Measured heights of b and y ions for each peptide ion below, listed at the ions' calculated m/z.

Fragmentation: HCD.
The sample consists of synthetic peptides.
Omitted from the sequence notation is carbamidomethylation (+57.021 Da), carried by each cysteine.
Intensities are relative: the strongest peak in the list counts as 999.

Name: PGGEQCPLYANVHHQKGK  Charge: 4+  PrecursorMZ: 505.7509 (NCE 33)
> 591.312, 999 = y10^2
> 696.381, 358 = y12^2
> 509.781, 319 = y9^2
> 629.235, 225 = b6
> 647.854, 166 = y11^2
> 464.590, 125 = y12^3
> 469.204, 125 = b5
> 474.262, 100 = y8^2
> 734.406, 84 = y6
> 204.134, 80 = y2
> 597.347, 74 = y5
> 726.288, 63 = b7
> 155.081, 62 = b2
> 341.146, 62 = b4
> 147.113, 52 = y1
> 212.103, 41 = b3
> 332.229, 39 = y3
> 776.396, 36 = y13^2
> 394.544, 36 = y10^3
> 460.288, 36 = y4
> 367.706, 33 = y6^2
> 839.372, 29 = b8
> 712.325, 22 = b13^2
> 517.933, 22 = y13^3
> 1181.617, 22 = y10
> 1018.554, 21 = y9
> 833.474, 19 = y7
> 625.297, 16 = b17^3
> 417.241, 16 = y7^2

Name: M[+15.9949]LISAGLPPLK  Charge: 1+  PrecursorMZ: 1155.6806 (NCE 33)
> 454.302, 999 = y4
> 357.250, 75 = y3
> 589.301, 57 = b6
> 374.211, 56 = b3
> 624.408, 43 = y6
> 261.127, 32 = b2
> 782.477, 29 = y8
> 567.386, 25 = y5
> 695.445, 21 = y7
> 702.385, 18 = b7
> 895.561, 13 = y9
> 260.197, 10 = y2
> 461.243, 9 = b4
> 1008.645, 8 = y10
> 147.113, 7 = y1
> 799.438, 5 = b8
> 532.280, 4 = b5

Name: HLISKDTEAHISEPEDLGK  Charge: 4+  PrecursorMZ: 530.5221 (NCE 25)
> 566.791, 999 = b10^2
> 658.341, 768 = y6
> 329.674, 471 = y6^2
> 874.415, 464 = y8
> 487.916, 356 = b13^3
> 731.370, 331 = b13^2
> 251.150, 295 = b2
> 317.218, 283 = y3
> 444.902, 272 = b12^3
> 770.860, 203 = y14^2
> 601.623, 198 = b16^3
> 378.196, 185 = b10^3
> 661.341, 176 = y18^3
> 713.346, 174 = y13^2
> 347.698, 158 = b6^2
> 901.931, 155 = b16^2
> 623.646, 141 = y17^3
> 787.383, 129 = y7
> 415.891, 111 = b11^3
> 204.134, 106 = y2
> 666.849, 106 = b12^2
> 623.333, 105 = b11^2
> 662.823, 83 = y12^2
> 147.113, 79 = y1
> 520.267, 77 = b14^3
> 451.266, 70 = b4
> 432.245, 69 = y4
> 364.234, 39 = b3
> 598.301, 39 = y11^2
> 995.516, 37 = b9
> 987.499, 36 = y9
> 494.253, 32 = y9^2
> 878.423, 26 = y16^2
> 563.281, 24 = b15^3
> 561.288, 24 = y5
> 498.261, 24 = b9^2
> 475.900, 24 = y13^3
> 398.222, 21 = b7^2

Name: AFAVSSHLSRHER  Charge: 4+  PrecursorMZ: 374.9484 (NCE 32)
> 554.784, 999 = y9^2
> 604.318, 231 = y10^2
> 175.119, 207 = y1
> 511.268, 151 = y8^2
> 219.113, 122 = b2
> 467.752, 102 = y7^2
> 639.837, 100 = y11^2
> 399.222, 87 = y6^2
> 441.220, 64 = y3
> 312.170, 54 = y7^3
> 370.192, 47 = y9^3
> 342.680, 29 = y5^2
> 341.181, 20 = y8^3
> 403.215, 19 = y10^3
> 304.162, 18 = y2
> 450.732, 13 = b9^2
> 684.354, 12 = y5
> 797.438, 9 = y6
> 597.312, 6 = b11^2
> 597.322, 6 = y4
> 290.150, 6 = b3
> 299.164, 4 = y4^2

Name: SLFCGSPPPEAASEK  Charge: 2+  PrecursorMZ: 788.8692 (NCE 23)
> 925.463, 999 = y9
> 1069.516, 265 = y11
> 652.276, 225 = b6
> 688.811, 175 = y13^2
> 1229.547, 125 = y12
> 828.410, 95 = y8
> 1012.495, 94 = y10
> 615.277, 91 = y12^2
> 463.235, 86 = y9^2
> 508.222, 73 = b4
> 348.192, 70 = b3
> 201.123, 54 = b2
> 363.187, 52 = y3
> 565.244, 49 = b5
> 731.357, 48 = y7

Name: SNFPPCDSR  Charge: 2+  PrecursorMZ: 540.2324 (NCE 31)
> 731.314, 999 = y6
> 366.161, 824 = y6^2
> 202.082, 625 = b2
> 634.261, 535 = y5
> 262.151, 198 = y2
> 878.383, 179 = y7
> 317.634, 91 = y5^2
> 349.151, 81 = b3
> 175.119, 54 = y1
> 537.209, 43 = y4
> 377.178, 19 = y3